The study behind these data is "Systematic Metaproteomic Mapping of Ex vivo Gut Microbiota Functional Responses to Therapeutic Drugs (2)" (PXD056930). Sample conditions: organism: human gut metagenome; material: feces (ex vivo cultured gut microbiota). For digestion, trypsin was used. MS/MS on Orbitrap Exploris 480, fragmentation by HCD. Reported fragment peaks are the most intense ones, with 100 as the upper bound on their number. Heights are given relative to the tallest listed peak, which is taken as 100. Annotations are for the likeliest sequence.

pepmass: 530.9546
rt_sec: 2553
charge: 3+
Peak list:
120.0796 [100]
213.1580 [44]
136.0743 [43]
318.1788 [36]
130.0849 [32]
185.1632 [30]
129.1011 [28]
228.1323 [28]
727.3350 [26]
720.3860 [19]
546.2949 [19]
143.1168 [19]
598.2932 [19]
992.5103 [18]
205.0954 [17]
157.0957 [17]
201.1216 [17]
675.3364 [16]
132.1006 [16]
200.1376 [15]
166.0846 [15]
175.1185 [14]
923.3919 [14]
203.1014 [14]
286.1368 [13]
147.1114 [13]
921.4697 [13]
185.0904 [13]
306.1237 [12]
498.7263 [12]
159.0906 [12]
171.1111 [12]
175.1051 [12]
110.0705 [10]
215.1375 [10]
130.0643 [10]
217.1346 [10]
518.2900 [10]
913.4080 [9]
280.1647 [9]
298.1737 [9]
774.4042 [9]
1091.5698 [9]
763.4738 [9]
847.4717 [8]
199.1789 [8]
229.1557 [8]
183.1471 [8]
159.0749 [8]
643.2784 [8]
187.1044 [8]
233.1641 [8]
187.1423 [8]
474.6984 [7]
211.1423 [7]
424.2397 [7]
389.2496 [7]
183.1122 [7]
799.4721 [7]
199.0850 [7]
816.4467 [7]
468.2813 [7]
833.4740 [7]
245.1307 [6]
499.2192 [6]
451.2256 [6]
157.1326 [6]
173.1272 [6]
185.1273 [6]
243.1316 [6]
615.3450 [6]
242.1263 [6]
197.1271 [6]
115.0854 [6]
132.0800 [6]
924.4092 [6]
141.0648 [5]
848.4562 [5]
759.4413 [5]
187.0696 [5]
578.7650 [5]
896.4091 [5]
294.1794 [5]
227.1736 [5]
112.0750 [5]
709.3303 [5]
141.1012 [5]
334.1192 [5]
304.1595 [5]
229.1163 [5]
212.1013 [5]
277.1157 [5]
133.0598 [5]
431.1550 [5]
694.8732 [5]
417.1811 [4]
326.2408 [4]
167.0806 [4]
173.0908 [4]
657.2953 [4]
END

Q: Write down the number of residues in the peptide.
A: Number of residues: 15.

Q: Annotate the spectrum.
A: 147.11 y1, 546.29 y5, 675.34 y6, 774.40 y7, 921.47 y8, 992.51 y9, 1091.57 y10, 694.87 y13 2+, 203.10 b2, 129.10 y1-H2O, 130.08 y1-NH3, 185.09 b2-H2O, 175.11 a2, 280.16 int. PSI-H2O, 286.14 int. TPS, 298.17 int. PSI, 318.18 int. VAF, 468.28 int. PSIVA, 615.35 int. PSIVAF, 120.08 immonium F

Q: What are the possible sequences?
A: {"TTPSIVAFVEGGERK": "near certain"}

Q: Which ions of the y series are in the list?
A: y1, y5, y6, y7, y8, y9, y10 and y13.

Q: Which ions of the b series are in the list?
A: b2.

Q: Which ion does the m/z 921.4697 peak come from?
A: m/z 921.4697 is identified as y8, representing the last 8 residues (FVEGGERK), charge 1+.